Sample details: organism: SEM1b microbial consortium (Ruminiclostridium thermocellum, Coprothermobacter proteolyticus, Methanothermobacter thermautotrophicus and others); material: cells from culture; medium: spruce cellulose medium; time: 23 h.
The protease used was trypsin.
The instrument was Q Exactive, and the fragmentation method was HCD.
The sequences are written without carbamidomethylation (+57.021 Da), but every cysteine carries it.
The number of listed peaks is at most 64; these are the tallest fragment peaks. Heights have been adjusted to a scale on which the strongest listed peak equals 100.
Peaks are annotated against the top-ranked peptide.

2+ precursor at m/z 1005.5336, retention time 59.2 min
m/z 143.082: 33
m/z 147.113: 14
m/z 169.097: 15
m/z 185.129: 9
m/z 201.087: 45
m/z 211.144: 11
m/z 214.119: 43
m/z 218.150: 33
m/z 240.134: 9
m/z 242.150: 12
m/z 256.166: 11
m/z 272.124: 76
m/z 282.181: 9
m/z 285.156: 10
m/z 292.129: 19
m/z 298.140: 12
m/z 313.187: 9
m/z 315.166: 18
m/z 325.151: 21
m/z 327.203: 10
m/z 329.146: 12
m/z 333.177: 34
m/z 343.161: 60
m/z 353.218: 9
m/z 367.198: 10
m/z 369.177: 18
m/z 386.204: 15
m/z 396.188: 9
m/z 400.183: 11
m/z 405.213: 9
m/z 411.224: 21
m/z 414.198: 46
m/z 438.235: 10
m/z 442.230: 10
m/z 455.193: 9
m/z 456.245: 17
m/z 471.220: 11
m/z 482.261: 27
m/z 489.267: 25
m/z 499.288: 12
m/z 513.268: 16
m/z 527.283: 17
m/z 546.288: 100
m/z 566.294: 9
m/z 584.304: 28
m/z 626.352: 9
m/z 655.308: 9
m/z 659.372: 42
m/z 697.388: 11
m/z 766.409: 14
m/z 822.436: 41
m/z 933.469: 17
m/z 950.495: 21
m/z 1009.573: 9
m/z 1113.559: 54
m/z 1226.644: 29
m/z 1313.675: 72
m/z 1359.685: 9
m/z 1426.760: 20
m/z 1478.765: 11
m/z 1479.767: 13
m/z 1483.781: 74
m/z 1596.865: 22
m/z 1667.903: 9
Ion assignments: y1 +K at 147.11, y2 +A at 218.15, y3 +N[Deamidated] at 333.18, y5 +GV at 489.27, y6 +G at 546.29, y7 +I at 659.37, y8 +Y at 822.44, y9 +Q at 950.50, y10 +Y at 1113.56, y11 +L at 1226.64, y12 +S at 1313.68, y13 +L at 1426.76, y14 +G at 1483.78, y15 +L at 1596.87, y16 +A at 1667.90, b2 +AA at 143.08, b3 +A at 214.12, b4 +E at 343.16, b5 +A at 414.20, b6 +L at 527.28, b7 +G at 584.30, b8 +L at 697.39, y3-H2O at 315.17, y9-NH3 at 933.47, b4-H2O at 325.15, b5-H2O at 396.19, b7-H2O at 566.29, b9-H2O at 766.41, a5 at 386.20, a6 at 499.29, int AL at 185.13, int AE at 201.09, int ALG at 242.15, int AAE at 272.12, int YQ at 292.13, int IGGV at 327.20, int GGVN[Deamidated] at 329.15, int LYQ at 405.21, int YQY at 455.19
Possible sequences:
1. AAAEALGLSLYQYIGGVN[Deamidated]AK, very strong
Calculated mass: 2009.0470 Da
Precursor mass error: +2.8 ppm
Explained intensity: 79%
Cleavages seen: 17 of 19
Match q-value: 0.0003
Protein: Enolase (eno, A3DBQ5)
Position in protein: 124-143
Protein's organism: Acetivibrio thermocellus
Observed mass: 2009.053 Da